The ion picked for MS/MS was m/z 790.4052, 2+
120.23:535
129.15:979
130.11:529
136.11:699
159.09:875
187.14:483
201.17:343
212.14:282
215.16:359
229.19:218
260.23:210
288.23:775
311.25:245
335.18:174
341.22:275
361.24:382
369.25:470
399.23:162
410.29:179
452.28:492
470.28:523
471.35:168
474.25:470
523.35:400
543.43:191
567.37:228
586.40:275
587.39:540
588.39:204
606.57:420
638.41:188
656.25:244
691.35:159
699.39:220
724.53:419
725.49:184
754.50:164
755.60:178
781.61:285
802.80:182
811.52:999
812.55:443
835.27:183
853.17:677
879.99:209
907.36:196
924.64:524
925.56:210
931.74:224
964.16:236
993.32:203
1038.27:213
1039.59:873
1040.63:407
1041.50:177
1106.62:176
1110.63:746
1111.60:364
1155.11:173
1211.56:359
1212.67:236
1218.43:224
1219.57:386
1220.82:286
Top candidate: [Gln->pyro-Glu]-QAWTADISHLLWR (0.99)
PTMs: cyclisation to pyroglutamate on the N-terminus; Elemental formula: C74H106N20O19; Calculated mass: 1578.7943 Da; Precursor mass error: +1.0 ppm; Bonds covered: 10 of 12; Source protein: Puratrophin-1 (PLEKHG4, Q58EX7); Protein positions: 1016-1028; Organism: Homo sapiens; Neutral mass: 1578.796 Da; Order taken from the database: Q1-A2, W12-R13
Fragment ions: 159.09 [Imm-W], 341.22 [a3], 361.24 [y2], 369.25 [b3], 452.28 [b4-H2O], 470.28 [b4], 471.35 [b4 iso1], 474.25 [y3], 523.35 [b5-H2O], 587.39 [y4], 588.39 [y4 iso1], 606.57 [y10²⁺], 656.25 [b6], 699.39 [y11²⁺], 724.53 [y5], 725.49 [y5 iso1], 781.61 [prec-H2O²⁺], 811.52 [y6], 812.55 [y6 iso1], 924.64 [y7], 925.56 [y7 iso1], 1039.59 [y8], 1040.63 [y8 iso1], 1106.62 [b10], 1110.63 [y9], 1111.60 [y9 iso1], 1211.56 [y10], 1212.67 [y10 iso1], 1219.57 [b11]

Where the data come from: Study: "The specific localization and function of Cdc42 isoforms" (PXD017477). Source organism: Homo sapiens. Experimental condition: strain: HEK; material: cell lysate; extract: GFP-Trap immunoprecipitation, on-bead trypsin/LysC digest; time: 2 days after transfection. Enzyme: trypsin. The instrument was Orbitrap Fusion, and the fragmentation method was HCD. Fragment m/z values are accurate only to about 0.5.